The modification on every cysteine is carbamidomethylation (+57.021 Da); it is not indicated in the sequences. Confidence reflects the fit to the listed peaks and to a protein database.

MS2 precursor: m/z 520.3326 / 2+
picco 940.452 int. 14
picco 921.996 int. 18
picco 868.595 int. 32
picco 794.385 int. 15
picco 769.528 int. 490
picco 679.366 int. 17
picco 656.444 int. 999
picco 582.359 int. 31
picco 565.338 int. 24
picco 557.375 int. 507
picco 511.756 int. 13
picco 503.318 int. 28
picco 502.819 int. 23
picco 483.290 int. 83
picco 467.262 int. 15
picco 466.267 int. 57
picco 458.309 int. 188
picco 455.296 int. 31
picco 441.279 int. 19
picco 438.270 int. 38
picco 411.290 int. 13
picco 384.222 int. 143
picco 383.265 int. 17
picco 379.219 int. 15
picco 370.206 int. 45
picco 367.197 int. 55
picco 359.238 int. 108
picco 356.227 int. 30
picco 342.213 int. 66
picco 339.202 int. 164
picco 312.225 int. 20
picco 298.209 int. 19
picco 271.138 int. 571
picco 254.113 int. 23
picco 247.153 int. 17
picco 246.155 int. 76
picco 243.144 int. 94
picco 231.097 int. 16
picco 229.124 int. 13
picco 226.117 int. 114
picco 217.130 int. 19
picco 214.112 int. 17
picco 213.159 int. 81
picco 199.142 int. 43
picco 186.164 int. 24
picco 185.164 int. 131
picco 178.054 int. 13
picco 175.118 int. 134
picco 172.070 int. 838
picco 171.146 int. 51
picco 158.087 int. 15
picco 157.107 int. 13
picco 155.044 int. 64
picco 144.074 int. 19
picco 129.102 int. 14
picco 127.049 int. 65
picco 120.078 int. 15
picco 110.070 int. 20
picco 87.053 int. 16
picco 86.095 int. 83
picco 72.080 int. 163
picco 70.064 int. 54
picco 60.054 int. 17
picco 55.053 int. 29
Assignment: GNVIVVVLAR (prob. 75%); GNVLVVVLAR (prob. 20%)
Mass alone cannot separate the I and L versions.
Observed mass: 1038.651 Da
Interpreted peaks for the leading candidate:
* 72.080 = immonium V
* 86.095 = immonium L/I
* 144.074 = a2
* 155.044 = b2-NH3
* 157.107 = y1-H2O
* 172.070 = b2
* 175.118 = y1
* 185.164 = int. VI-CO
* 199.142 = int. VV
* 213.159 = int. VI
* 243.144 = a3
* 246.155 = y2
* 254.113 = b3-NH3
* 271.138 = b3
* 298.209 = int. VVV
* 312.225 = int. VIV
* 342.213 = y3-NH3
* 356.227 = a4
* 359.238 = y3
* 367.197 = b4-NH3
* 383.265 = int. VVLA
* 384.222 = b4
* 441.279 = y4-NH3
* 455.296 = a5
* 458.309 = y4
* 466.267 = b5-NH3
* 483.290 = b5
* 557.375 = y5
* 582.359 = b6
* 656.444 = y6
* 769.528 = y7
* 868.595 = y8

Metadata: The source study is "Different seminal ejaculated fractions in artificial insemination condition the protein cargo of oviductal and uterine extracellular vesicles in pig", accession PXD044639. Organism: Sus scrofa domesticus. The sample: strain: Large White x Landrace crossbred sows; time: day 6 after onset of estrus or insemination; method: Agilent 6550 Q-TOF, reversed-phase C18, positive ESI, auto MS/MS. Cleavage enzyme: trypsin. Fragmentation mode: CID.